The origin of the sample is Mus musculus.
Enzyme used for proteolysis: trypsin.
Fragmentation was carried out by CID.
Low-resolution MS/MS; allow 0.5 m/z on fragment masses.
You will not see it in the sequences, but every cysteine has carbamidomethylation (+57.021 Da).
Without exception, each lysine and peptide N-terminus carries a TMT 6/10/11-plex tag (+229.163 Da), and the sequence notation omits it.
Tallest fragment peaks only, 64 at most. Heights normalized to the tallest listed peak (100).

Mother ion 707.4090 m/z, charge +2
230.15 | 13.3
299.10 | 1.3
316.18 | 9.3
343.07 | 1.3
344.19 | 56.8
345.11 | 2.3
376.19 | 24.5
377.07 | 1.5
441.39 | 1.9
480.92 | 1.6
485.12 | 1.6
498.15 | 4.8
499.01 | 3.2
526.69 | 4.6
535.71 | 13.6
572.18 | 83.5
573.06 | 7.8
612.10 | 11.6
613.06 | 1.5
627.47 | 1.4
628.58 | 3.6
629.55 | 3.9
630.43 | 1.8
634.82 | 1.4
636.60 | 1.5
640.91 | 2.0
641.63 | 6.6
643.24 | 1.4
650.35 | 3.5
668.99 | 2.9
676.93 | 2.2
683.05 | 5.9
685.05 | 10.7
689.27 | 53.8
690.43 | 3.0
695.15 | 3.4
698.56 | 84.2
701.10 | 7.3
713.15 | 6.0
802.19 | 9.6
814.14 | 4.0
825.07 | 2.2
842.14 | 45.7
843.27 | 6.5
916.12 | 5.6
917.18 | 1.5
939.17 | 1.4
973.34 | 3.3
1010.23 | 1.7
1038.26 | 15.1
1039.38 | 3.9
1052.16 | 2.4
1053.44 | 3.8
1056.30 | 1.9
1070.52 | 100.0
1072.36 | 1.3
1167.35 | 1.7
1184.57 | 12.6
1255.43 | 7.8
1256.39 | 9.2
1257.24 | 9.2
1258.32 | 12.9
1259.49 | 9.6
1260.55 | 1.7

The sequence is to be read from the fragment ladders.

The precursor's neutral mass is 1412.803 Da, given m/z 707.4090 and charge 2+.

From a start of water plus a proton (19.018), the y ions read from the C-terminal end:
y1 376.19: +357.17 = K(+229.16)
y3 572.18: +195.99 = a mass that would fit P + V
y4 701.10: +128.92 = E
y5 802.19: +101.09 = T
y7 973.34: +171.15 = a mass that would fit G + N
y8 1070.52: +97.18 = P
Intact peptide (MH+) less the final y ion: 343.29 = N with the terminal +229.16

Beginning at a proton (1.007), read the b ions from the N-terminus:
b1 344.19: +343.18 = N with the terminal +229.16
b3 498.15: +153.96 = a mass that would fit G + P
b4 612.10: +113.95 = N
b5 713.15: +101.05 = T
b6 842.14: +128.99 = E
b8 1038.26: +196.12 = a mass that would fit P + V
Remainder from the last b ion to MH+ minus water: 357.54 = K(+229.16)

Given the precursor mass, the b ion at 498.15 and the y ion at 973.34 break bonds that are 56.67 apart: G

The steps fix NPGNTE[196.12 Da]K, where a mass stands for residues that they leave open.

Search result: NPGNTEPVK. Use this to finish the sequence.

PV accounts for the 196.12 gap (calc. 196.121).
Total: 1412.803 Da calculated, 1412.803 Da from the precursor.

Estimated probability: 99%
What each peak is:
a1: 316.18
b1: 344.19
y1: 376.19
y1 13C: 377.07
b3: 498.15
y8-H2O^2: 526.69
y8^2: 535.71
y3: 572.18
y3 13C: 573.06
b4: 612.10
b4 13C: 613.06
b5-H2O: 695.15
p-H2O^2: 698.56
y4: 701.10
b5: 713.15
y5: 802.19
a6: 814.14
b6-NH3: 825.07
b6: 842.14
b6 13C: 843.27
y7: 973.34
b8: 1038.26
b8 13C: 1039.38
y8-NH3: 1053.44
y8: 1070.52